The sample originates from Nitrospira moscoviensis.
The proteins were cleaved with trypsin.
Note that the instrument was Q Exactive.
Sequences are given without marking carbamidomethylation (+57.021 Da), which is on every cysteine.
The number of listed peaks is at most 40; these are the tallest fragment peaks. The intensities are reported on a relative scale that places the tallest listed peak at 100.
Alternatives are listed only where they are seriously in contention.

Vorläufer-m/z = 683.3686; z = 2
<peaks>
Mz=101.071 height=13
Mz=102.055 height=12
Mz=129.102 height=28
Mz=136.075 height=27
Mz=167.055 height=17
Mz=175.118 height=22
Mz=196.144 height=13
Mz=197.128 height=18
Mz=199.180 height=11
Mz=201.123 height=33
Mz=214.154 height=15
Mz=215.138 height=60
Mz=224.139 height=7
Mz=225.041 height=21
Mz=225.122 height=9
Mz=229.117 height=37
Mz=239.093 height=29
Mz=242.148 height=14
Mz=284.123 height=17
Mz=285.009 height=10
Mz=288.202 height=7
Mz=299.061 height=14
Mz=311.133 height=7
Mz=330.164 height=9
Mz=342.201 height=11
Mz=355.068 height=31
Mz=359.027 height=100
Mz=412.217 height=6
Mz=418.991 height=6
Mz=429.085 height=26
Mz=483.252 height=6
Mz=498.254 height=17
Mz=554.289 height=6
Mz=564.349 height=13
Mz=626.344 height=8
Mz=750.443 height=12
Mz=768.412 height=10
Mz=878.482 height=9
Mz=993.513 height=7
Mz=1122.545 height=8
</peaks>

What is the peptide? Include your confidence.
DLLQQAAKPADPV (0.99)

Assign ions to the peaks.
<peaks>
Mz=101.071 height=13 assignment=Imm-Q
Mz=102.055 height=12 assignment=?
Mz=129.102 height=28 assignment=?
Mz=136.075 height=27 assignment=?
Mz=167.055 height=17 assignment=?
Mz=175.118 height=22 assignment=?
Mz=196.144 height=13 assignment=?
Mz=197.128 height=18 assignment=y2-H2O
Mz=199.180 height=11 assignment=?
Mz=201.123 height=33 assignment=a2
Mz=214.154 height=15 assignment=?
Mz=215.138 height=60 assignment=y2
Mz=224.139 height=7 assignment=?
Mz=225.041 height=21 assignment=?
Mz=225.122 height=9 assignment=?
Mz=229.117 height=37 assignment=b2
Mz=239.093 height=29 assignment=?
Mz=242.148 height=14 assignment=?
Mz=284.123 height=17 assignment=int PAD
Mz=285.009 height=10 assignment=?
Mz=288.202 height=7 assignment=?
Mz=299.061 height=14 assignment=?
Mz=311.133 height=7 assignment=?
Mz=330.164 height=9 assignment=y3
Mz=342.201 height=11 assignment=b3
Mz=355.068 height=31 assignment=?
Mz=359.027 height=100 assignment=?
Mz=412.217 height=6 assignment=int KPAD
Mz=418.991 height=6 assignment=?
Mz=429.085 height=26 assignment=?
Mz=483.252 height=6 assignment=?
Mz=498.254 height=17 assignment=y5
Mz=554.289 height=6 assignment=?
Mz=564.349 height=13 assignment=?
Mz=626.344 height=8 assignment=y6
Mz=750.443 height=12 assignment=?
Mz=768.412 height=10 assignment=?
Mz=878.482 height=9 assignment=?
Mz=993.513 height=7 assignment=?
Mz=1122.545 height=8 assignment=?
</peaks>

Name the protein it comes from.
CBS domain-containing protein (NITMOv2_4286, A0A0K2GI67), residues 131 to 143.

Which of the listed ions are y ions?
y2, y3, y5 and y6.

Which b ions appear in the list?
b2 and b3.

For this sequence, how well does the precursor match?
The m/z calculates to 683.3723, so the error is -5.4 ppm.